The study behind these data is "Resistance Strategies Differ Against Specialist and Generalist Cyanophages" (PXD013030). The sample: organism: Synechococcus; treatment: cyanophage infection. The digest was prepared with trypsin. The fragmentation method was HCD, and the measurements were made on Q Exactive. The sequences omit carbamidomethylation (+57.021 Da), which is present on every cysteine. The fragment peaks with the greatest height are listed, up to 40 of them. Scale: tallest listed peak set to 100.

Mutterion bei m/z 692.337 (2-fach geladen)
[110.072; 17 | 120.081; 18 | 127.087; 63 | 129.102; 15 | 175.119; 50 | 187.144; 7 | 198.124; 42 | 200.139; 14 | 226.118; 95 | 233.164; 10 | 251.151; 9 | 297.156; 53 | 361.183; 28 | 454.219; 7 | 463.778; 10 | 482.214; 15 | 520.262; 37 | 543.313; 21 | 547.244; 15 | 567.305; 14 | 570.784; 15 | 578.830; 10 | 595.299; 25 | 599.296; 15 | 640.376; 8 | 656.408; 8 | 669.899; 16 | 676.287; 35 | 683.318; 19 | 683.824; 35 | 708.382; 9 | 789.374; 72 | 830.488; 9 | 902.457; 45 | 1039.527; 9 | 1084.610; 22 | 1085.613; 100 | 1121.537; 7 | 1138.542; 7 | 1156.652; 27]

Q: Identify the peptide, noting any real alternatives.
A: WGTHLIEADADR
Confidence: 99%

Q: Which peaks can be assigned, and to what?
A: 110.07: H immonium | 175.12: y1 | 251.15: internal HL | 361.18: y3 | 454.22: a4 | 482.21: b4 | 520.26: y9++ | 547.24: y5 | 567.31: a5 | 570.78: y10++ | 595.30: b5 | 599.30: y11++ | 676.29: y6 | 683.82: parent-NH3++ | 708.38: b6 | 789.37: y7 | 902.46: y8

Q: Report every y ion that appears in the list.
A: y1, y3, y5, y6, y7, y8, y9, y10 and y11.

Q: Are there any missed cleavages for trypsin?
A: Zero missed sites.

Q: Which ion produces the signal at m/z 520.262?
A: m/z: 520.262 | Ion: y9++ | Description: the last 9 residues (HLIEADADR), charge 2+

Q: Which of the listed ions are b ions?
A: b4, b5 and b6.